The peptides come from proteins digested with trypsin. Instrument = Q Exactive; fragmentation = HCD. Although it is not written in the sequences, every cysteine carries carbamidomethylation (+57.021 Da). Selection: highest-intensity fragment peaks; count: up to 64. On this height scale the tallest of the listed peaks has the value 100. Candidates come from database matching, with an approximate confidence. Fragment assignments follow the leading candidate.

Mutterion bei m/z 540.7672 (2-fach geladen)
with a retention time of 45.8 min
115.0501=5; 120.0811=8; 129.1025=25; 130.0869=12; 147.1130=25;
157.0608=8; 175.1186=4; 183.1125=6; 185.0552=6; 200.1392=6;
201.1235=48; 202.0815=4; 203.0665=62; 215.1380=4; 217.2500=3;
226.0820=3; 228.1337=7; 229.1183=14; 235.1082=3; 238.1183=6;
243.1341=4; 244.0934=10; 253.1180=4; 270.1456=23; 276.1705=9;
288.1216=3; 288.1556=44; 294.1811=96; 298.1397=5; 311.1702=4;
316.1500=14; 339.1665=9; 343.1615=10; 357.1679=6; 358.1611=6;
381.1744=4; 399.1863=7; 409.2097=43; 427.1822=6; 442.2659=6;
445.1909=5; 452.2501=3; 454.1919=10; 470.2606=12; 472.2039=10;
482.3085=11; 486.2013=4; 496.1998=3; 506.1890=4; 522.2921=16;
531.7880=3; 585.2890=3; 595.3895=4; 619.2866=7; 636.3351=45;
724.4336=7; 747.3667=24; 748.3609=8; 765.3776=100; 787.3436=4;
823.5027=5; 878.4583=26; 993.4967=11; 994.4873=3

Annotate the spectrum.
765.3776 y(6), 294.1811 y(2), 203.0665 b(2), 201.1235 N[Deamidated]L-CO internal, 636.3351 y(5), 288.1556 a(3), 409.2097 y(3), 878.4583 y(7), 147.1130 y(1), 129.1025 y(1)-H2O, 747.3667 y(6)-H2O, 522.2921 y(4), 229.1183 N[Deamidated]L internal, 316.1500 b(3), 130.0869 y(1)-NH3, 470.2606 LENI internal, 993.4967 y(8), 244.0934 EN internal, 343.1615 NID internal, 472.2039 N[Deamidated]LEN internal, 276.1705 y(2)-H2O, 120.0811 F immonium, 228.1337 NI internal, 427.1822 b(4)-H2O, 185.0552 b(2)-H2O, 200.1392 NI-CO internal, 358.1611 N[Deamidated]LE internal, 298.1397 b(3)-H2O, 445.1909 b(4), 243.1341 LE internal, 787.3436 b(7), 215.1380 LE-CO internal, 226.0820 EN-H2O internal

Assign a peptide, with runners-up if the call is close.
SN[Deamidated]LENIDFK 99%

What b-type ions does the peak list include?
b2, b3, b4 and b7.

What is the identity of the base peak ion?
m/z 765.3776 is identified as y(6), representing the last 6 residues (ENIDFK), charge 1+.